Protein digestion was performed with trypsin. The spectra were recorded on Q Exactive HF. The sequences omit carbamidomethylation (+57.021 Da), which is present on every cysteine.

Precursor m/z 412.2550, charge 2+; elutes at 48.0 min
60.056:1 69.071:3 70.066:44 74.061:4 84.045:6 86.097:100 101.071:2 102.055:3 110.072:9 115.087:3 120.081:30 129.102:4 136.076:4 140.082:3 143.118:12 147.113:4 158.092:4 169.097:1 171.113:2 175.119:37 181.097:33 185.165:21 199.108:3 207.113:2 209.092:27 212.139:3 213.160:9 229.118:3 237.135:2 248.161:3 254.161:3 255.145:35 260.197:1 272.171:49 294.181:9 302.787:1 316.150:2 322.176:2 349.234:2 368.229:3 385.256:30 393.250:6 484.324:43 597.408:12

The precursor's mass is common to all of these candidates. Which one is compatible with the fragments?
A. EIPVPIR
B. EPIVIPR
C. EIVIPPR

The answer is B. b and y ions matched in the spectrum: 3 for A, 5 for B and 2 for C.

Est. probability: 99%
Peaks accounted for: 175.12 y1, 272.17 y2, 385.26 y3, 484.32 y4, 597.41 y5, 158.09 y1-NH3, 254.16 y2-H2O, 255.15 y2-NH3, 368.23 y3-NH3, 209.09 b2-H2O, 322.18 b3-H2O, 102.06 a1, 199.11 a2, 185.17 IV-CO internal, 213.16 IV internal, 70.07 Imm-P, 84.05 Imm-E-H2O, 86.10 Imm-L/I